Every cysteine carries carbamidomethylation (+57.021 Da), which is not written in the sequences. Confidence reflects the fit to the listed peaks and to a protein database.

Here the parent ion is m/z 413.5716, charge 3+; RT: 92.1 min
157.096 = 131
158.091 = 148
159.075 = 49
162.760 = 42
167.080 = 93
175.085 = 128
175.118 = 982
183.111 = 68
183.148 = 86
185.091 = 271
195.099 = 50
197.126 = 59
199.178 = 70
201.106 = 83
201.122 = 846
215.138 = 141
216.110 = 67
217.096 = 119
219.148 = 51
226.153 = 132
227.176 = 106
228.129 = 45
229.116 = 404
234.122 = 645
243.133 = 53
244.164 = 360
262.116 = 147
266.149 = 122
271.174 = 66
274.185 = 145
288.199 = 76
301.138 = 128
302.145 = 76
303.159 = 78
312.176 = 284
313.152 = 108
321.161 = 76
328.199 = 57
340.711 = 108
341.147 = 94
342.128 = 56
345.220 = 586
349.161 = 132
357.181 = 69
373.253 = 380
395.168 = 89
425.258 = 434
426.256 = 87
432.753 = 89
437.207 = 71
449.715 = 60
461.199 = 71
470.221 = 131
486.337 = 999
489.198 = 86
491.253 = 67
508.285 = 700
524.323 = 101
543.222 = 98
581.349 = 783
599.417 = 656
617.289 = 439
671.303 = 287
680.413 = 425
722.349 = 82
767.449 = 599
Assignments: 175.12 [y1+], 312.18 [y2+], 425.26 [y3+], 524.32 [y4+], 581.35 [y5+], 680.41 [y6+], 340.71 [y6++], 767.45 [y7+], 432.75 [y8++], 262.12 [b2+], 158.09 [y1-NH3+], 234.12 [a2+]
Proposed sequence: NFLPSVGVLHR
ID confidence: 0.99
Mods: none; Formula: C57H91N17O14; Theoretical neutral mass: 1237.6931 Da; Precursor neutral mass: 1237.693 Da; Order not fixed by the main ion series: N1-F2

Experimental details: The proteins underwent trypsin digestion. Peptides were fragmented with HCD and the spectra were recorded on Q Exactive.